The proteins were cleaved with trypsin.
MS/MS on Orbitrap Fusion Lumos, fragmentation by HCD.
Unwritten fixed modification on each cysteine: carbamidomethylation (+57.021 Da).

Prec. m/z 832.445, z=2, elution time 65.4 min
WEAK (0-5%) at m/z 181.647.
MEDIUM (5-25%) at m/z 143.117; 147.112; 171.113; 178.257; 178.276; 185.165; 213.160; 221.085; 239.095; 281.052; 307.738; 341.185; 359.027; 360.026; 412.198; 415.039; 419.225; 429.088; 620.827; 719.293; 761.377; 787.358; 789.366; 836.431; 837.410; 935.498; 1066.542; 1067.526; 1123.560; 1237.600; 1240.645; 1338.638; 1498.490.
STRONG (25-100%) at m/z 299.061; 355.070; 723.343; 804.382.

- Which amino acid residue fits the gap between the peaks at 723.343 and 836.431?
  Taking the difference yields 113.088, in agreement with leucine or isoleucine (L/I), residue mass 113.084.

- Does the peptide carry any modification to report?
  The answer is no.

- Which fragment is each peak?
  y6 = 723.343, y7 +I = 836.431, y8 +V = 935.498, y9 +M = 1066.542, y10 +G = 1123.560, y11 +N = 1237.600, y12 +T = 1338.638, b2 +LV = 213.160, a2 = 185.165

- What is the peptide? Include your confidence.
  LVITNGMVIPNYSSR
Confidence: 99%
Other candidates: none

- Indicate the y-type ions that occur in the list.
  y6, y7, y8, y9, y10, y11 and y12.

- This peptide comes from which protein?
  Urocanate hydratase (Uroc1, Q8VC12), residues 174 to 188.

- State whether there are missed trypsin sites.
  No missed sites.